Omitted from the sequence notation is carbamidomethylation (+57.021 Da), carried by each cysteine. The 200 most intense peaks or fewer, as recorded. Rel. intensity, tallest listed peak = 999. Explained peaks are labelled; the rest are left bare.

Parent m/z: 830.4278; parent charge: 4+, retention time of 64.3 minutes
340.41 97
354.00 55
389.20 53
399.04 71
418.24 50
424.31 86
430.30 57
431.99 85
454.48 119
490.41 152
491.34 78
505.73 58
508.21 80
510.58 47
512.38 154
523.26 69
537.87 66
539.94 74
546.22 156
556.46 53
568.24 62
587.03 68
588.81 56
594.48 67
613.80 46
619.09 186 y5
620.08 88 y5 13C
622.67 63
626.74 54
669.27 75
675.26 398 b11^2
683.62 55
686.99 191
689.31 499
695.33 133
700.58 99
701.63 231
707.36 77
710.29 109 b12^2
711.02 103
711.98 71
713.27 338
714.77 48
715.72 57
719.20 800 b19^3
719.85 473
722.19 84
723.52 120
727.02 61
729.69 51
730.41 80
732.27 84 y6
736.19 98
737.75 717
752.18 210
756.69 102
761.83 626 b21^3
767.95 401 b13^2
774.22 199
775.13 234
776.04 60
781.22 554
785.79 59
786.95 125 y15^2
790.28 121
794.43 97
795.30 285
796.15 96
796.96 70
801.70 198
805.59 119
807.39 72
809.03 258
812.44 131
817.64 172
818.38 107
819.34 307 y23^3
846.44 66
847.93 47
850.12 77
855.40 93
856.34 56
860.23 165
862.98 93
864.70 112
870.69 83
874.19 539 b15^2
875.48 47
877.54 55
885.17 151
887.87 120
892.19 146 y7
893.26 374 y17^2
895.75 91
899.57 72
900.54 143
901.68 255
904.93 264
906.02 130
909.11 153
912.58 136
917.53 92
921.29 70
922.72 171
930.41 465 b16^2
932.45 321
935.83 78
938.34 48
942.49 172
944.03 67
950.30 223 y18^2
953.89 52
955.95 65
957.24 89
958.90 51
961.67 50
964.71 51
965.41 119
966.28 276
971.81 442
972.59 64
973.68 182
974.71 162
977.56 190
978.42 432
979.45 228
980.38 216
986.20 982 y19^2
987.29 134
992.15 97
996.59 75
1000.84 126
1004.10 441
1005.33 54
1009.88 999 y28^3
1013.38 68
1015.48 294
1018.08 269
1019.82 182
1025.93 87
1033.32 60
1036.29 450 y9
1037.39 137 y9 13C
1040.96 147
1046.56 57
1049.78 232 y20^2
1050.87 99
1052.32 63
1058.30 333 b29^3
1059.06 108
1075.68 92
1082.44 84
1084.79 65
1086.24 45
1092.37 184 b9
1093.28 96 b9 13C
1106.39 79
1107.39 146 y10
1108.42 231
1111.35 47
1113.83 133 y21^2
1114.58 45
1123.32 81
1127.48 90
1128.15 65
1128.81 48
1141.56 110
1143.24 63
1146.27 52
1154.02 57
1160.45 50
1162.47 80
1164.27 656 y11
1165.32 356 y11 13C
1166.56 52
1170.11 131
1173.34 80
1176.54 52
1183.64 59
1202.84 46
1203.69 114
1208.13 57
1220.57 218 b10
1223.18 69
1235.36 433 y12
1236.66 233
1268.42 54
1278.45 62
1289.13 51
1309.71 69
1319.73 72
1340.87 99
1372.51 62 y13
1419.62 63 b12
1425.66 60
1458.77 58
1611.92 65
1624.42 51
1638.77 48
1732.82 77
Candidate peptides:
- YKDSLKEDIQKADLVISHAGAGSCLETLEK, confident, 99%
PTMs: only the fixed ones; Cleavages seen: 18 of 29; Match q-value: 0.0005; Species: Homo sapiens; Observed mass: 3317.682 Da

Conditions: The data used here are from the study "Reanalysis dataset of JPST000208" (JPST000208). The sample was obtained from Homo sapiens. Sample details: material: cultured cells; health: colorectal cancer; mixed cell lines: SW480 (non-metastatic) and SW620 (metastatic). The protein sample was treated with trypsin for digestion. The instrument was LTQ Orbitrap Velos. Low-resolution MS/MS; allow 0.5 m/z on fragment masses.